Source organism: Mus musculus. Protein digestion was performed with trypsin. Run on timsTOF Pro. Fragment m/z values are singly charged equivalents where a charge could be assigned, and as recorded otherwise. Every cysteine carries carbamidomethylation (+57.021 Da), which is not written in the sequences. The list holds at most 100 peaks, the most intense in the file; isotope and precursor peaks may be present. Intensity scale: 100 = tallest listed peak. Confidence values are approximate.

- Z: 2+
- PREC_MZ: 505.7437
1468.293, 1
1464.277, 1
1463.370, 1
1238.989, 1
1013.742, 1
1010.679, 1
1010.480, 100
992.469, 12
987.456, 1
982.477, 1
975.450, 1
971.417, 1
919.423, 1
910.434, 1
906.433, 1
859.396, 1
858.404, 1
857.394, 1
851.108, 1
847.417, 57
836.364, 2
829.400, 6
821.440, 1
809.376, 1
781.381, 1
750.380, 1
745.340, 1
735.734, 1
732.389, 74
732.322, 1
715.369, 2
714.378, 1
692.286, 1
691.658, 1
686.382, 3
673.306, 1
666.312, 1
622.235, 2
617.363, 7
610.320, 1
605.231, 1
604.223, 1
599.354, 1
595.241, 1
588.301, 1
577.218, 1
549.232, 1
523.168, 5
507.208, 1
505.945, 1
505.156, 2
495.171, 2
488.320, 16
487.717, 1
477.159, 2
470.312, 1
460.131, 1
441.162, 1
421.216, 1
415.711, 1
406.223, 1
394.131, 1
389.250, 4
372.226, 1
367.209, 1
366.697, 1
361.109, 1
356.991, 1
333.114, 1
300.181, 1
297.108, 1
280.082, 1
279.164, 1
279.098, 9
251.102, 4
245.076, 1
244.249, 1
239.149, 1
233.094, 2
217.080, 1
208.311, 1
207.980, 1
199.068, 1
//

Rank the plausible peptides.
YDDEVK[hydroxyisobutyryl]R - probable

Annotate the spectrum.
| m/z | ion |
|---|---|
| 245.076 | internal DE |
| 251.102 | a(2) |
| 279.098 | b(2) |
| 300.181 | y(4)-H2O^2 |
| 366.697 | y(5)^2 |
| 372.226 | y(2)-NH3 |
| 389.250 | y(2) |
| 470.312 | y(3)-H2O |
| 488.320 | y(3) |
| 495.171 | a(4) |
| 523.168 | b(4) |
| 599.354 | y(4)-H2O |
| 604.223 | b(5)-H2O |
| 617.363 | y(4) |
| 622.235 | b(5) |
| 714.378 | y(5)-H2O |
| 715.369 | y(5)-NH3 |
| 732.389 | y(5) |
| 829.400 | y(6)-H2O |
| 836.364 | b(6) |
| 847.417 | y(6) |
| 1010.480 | parent |

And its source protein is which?
NADH dehydrogenase [ubiquinone] iron-sulfur protein 3, mitochondrial (Ndufs3, Q9DCT2), residues 211 to 217.

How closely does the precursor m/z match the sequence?
The theoretical m/z is 505.7431, which gives an error of +1.2 ppm.